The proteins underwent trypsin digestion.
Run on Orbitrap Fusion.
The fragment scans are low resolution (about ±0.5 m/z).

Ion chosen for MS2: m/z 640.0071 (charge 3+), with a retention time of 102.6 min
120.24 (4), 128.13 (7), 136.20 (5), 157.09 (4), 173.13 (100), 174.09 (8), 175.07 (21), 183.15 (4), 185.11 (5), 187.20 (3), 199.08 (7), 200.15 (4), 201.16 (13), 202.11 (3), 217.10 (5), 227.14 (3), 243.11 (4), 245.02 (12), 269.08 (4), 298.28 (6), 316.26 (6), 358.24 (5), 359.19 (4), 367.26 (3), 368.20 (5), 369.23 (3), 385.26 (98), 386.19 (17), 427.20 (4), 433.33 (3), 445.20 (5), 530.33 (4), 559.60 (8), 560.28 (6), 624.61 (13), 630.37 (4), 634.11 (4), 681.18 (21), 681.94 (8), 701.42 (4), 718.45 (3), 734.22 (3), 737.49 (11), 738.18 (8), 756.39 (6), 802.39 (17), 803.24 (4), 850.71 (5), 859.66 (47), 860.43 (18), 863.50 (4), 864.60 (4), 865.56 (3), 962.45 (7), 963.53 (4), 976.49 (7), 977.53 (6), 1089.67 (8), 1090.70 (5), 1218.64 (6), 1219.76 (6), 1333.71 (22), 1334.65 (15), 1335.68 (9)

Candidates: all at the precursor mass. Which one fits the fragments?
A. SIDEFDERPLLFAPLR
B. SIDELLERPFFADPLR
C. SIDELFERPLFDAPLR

Answer: B
Matched b and y ions by option: 10 for A, 15 for B and 10 for C.

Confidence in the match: 99%
Ions assigned: 173.13 a2, 385.26 y3, 859.66 y14++, 175.07 y1, 681.18 y11++, 386.19 y3 isotope, 802.39 y13++, 201.16 b2, 624.61 y10++, 737.49 y12++, 962.45 y8, 316.26 b3, 445.20 b4, 963.53 y8 isotope, 120.24 F immonium, 183.15 b2-H2O, 157.09 y1-H2O, 427.20 b4-H2O, 718.45 y6, 433.33 y7++, 367.26 y3-H2O